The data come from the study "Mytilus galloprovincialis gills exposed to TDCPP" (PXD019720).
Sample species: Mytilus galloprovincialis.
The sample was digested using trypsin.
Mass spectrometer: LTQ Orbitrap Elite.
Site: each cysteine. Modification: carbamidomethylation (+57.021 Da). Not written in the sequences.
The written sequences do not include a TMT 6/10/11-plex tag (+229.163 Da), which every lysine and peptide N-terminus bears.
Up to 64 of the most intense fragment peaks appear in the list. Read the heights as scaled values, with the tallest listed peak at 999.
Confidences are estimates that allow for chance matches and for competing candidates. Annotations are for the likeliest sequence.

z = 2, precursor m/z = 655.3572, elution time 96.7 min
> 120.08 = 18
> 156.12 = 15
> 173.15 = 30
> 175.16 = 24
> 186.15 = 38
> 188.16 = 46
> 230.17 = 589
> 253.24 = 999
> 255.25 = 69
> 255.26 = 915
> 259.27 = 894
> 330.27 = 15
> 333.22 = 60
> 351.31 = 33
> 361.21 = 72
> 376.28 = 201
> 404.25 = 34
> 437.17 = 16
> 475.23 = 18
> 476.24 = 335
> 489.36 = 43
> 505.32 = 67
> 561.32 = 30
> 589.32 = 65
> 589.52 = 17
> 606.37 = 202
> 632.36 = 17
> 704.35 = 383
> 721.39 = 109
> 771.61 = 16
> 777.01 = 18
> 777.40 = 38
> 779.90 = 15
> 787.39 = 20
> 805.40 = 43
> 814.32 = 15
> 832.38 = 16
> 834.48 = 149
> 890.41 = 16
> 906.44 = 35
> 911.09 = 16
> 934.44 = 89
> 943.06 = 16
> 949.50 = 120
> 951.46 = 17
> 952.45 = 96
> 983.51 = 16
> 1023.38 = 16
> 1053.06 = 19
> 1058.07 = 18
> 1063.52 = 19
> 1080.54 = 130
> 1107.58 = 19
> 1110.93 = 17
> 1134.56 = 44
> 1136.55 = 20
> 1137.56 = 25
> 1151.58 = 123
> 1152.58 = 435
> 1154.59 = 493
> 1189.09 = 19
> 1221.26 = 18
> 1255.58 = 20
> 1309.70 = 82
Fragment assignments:
* 230.17 = intact tag
* 333.22 = a1
* 361.21 = b1
* 376.28 = y1
* 476.24 = b2
* 505.32 = y2
* 561.32 = a3
* 589.32 = b3
* 606.37 = y3
* 704.35 = b4
* 721.39 = y4
* 777.40 = a5
* 787.39 = b5-H2O
* 805.40 = b5
* 834.48 = y5
* 906.44 = a6
* 934.44 = b6
* 949.50 = y6
* 1309.70 = precursor
Candidate: MDLDTEK
ID confidence: 99%
Alternatives: n/a
Theoretical neutral mass: 1308.7001 Da
Mass error: -0.2 ppm
Backbone bonds with an ion: 6 of 6
Protein: Rootletin (MGAL_10B030738, A0A8B6DTX0)
Residues: 834-840
Taxon: Mytilus galloprovincialis
Neutral mass: 1308.700 Da
Residues the ladder does not order: none